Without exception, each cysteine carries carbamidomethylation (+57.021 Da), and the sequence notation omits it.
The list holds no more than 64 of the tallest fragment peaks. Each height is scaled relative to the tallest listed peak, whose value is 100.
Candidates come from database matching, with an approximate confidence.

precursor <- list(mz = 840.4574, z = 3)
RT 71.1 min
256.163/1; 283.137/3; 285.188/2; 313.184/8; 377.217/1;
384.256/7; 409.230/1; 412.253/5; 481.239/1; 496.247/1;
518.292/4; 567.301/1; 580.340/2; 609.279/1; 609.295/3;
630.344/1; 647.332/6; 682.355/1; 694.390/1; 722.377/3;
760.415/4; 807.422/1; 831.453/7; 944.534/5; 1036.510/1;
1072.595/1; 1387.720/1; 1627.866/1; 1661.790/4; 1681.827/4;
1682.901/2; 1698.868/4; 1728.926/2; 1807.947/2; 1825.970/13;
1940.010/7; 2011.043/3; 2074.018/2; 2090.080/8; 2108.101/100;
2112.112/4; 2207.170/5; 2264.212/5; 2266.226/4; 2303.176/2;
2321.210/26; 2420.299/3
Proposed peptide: VVGGVPANPTQIQWQIALEENKK
Confidence: very strong
Calculated monoisotopic mass: 2518.3544 Da | Bonds covered: 16 of 22 | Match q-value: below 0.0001 | Source protein: trypsin (cfi, A0A8D0DBK5) | Precursor neutral mass: 2518.350 Da
Fragment matches: y4 (518.292); y5 (647.332); y6 (760.415); y7 (831.453); y8 (944.534); y9 (1072.595); y13 (1627.866); y14 (1728.926); y15 (1825.970); y16 (1940.010); y17 (2011.043); y18 (2108.101); y19 (2207.170); y20 (2264.212); y21 (2321.210); y22 (2420.299); b3 (256.163); b4 (313.184); b5 (412.253); b7 (580.340); b8 (694.390); y15-18 (1807.947); y18-18 (2090.080); y21-18 (2303.176); a5 (384.256); PAN internal (283.137); PANPT internal (481.239); PANPTQ internal (609.295)

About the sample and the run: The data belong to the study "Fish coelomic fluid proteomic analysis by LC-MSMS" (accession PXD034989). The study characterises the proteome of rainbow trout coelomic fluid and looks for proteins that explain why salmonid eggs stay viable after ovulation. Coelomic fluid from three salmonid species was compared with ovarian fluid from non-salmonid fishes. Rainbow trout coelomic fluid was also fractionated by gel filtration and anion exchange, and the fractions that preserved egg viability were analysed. For digestion, trypsin was used. The data come from timsTOF Pro.